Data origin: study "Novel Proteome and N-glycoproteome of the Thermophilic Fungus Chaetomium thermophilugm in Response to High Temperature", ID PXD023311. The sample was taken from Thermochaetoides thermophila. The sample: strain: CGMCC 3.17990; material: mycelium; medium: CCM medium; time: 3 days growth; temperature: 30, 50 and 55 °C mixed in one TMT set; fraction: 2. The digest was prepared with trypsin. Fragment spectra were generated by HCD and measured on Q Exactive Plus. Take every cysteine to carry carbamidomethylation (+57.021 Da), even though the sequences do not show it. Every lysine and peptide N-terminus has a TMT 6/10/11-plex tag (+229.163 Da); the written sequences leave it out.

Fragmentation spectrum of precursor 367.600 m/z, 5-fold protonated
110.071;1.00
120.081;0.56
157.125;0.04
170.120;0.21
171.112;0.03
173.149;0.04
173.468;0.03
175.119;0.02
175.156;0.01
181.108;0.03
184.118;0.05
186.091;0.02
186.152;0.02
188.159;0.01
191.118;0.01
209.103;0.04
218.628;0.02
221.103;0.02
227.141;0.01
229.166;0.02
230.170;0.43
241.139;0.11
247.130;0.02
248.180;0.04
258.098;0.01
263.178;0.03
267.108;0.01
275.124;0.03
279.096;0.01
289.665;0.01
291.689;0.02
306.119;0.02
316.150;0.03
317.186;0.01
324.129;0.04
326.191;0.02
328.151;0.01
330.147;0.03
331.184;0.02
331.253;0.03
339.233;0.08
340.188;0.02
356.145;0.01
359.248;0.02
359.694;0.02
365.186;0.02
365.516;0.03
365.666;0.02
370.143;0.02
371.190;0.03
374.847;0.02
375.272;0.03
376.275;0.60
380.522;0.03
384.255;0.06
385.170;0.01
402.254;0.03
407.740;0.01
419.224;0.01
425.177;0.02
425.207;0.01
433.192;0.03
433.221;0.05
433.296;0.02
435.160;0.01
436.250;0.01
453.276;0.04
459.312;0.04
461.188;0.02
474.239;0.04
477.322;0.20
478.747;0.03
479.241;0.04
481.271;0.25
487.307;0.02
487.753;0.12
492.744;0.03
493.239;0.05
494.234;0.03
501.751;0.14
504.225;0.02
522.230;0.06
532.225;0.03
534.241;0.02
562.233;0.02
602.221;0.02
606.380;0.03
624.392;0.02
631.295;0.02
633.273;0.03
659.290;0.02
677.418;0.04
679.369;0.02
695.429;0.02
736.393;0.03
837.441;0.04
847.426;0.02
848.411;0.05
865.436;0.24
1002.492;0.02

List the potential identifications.
HNPTGEHHAFTK, 99%

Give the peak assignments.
[(110.071, "immonium H"), (120.081, "immonium F"), (181.108, "HA-CO internal"), (184.118, "b1^2+"), (209.103, "HA internal"), (230.170, "cleaved tag"), (241.139, "b2^2+"), (247.130, "HH-CO internal"), (267.108, "EH internal"), (275.124, "HH internal"), (289.665, "b3^2+"), (306.119, "GEH-H2O internal"), (324.129, "GEH internal"), (331.184, "b4-H2O^2+"), (339.233, "a1"), (340.188, "b4^2+"), (359.248, "y1-NH3"), (359.694, "b5-H2O^2+"), (376.275, "y1"), (380.522, "b8^3+"), (385.170, "PTGE internal"), (407.740, "y5-H2O^2+"), (425.177, "TGEH internal"), (433.221, "b6^2+"), (453.276, "a2"), (459.312, "y2-H2O"), (461.188, "GEHH internal"), (477.322, "y2"), (481.271, "b2"), (492.744, "b7-H2O^2+"), (493.239, "b7-NH3^2+"), (501.751, "b7^2+"), (522.230, "PTGEH internal"), (606.380, "y3-H2O"), (624.392, "y3"), (659.290, "PTGEHH internal"), (677.418, "y4-H2O"), (679.369, "b4"), (695.429, "y4"), (736.393, "b5"), (837.441, "a6"), (847.426, "b6-H2O"), (848.411, "b6-NH3"), (865.436, "b6"), (1002.492, "b7")]

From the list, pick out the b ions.
b1, b2, b3, b4, b5, b6, b7 and b8.